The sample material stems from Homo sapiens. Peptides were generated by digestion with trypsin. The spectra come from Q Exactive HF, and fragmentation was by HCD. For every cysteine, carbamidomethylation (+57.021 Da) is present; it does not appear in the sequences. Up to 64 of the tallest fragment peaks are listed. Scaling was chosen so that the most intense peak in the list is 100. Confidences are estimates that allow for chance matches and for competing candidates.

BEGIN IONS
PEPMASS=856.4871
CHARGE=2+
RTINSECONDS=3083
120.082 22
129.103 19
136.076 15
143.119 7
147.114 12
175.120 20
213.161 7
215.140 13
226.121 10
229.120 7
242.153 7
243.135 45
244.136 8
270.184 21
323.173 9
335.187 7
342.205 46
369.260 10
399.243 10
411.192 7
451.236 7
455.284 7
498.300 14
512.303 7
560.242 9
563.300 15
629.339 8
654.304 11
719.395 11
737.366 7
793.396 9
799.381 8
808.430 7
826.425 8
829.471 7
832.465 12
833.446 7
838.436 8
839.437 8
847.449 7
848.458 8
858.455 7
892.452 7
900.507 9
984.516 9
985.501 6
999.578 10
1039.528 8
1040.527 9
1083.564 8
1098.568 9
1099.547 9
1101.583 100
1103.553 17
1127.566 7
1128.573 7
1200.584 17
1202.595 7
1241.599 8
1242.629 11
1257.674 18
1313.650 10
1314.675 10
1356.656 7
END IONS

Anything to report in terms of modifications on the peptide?
Reportable modification: yes; formylation on K5.

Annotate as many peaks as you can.
129.103 (y1-H2O), 147.114 (y1), 215.140 (a2), 243.135 (b2), 270.184 (internal LGV), 335.187 (y3), 342.205 (b3), 455.284 (b4), 563.300 (y5), 629.339 (y12++), 719.395 (y7), 832.465 (y8), 1083.564 (y11-H2O), 1101.583 (y11), 1257.674 (y12)

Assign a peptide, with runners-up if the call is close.
IEVIK(fo)PGDLGVDLTSK
Posterior probability: 0.90

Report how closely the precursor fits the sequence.
The calculated m/z is 856.4775, so the error is +11.3 ppm.